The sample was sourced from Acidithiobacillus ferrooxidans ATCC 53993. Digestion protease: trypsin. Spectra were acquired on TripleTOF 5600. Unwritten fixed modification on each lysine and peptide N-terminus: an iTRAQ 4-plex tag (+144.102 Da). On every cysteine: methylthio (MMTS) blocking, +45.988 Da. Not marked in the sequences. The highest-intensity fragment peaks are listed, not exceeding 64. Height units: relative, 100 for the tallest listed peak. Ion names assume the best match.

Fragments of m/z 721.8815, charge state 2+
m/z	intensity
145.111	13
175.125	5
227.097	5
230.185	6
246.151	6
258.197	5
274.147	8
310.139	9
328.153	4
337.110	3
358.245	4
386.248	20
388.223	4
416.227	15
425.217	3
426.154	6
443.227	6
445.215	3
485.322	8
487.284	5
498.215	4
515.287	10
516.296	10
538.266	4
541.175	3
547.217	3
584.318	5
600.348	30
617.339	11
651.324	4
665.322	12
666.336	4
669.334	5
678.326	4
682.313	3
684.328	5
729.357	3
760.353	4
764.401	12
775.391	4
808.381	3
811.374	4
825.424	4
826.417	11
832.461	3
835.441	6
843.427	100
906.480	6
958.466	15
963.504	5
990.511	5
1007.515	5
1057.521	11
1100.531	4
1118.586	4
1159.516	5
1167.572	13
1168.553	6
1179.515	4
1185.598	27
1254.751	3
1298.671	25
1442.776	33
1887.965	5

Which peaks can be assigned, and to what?
145.111 intact tag, 246.151 y(2), 258.197 b(1), 310.139 internal PET-18, 328.153 internal PET, 386.248 b(2), 485.322 b(3), 516.296 y(5), 600.348 b(4), 617.339 y(6), 729.357 y(7)-17, 825.424 y(8)-18, 826.417 y(8)-17, 843.427 y(8), 958.466 y(9), 1057.521 y(10), 1167.572 y(11)-18, 1168.553 y(11)-17, 1185.598 y(11), 1442.776 precursor

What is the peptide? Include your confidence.
IQVDPETAAQAR
Confidence: secure

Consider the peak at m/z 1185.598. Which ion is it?
The signal at m/z 1185.598 is annotated y(11): the last 11 residues (QVDPETAAQAR), charge 1+.

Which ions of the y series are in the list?
y2, y5, y6, y8, y9, y10 and y11.

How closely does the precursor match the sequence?
Calc. m/z 721.8896, error -11.3 ppm.

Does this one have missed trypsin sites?
Count: 0.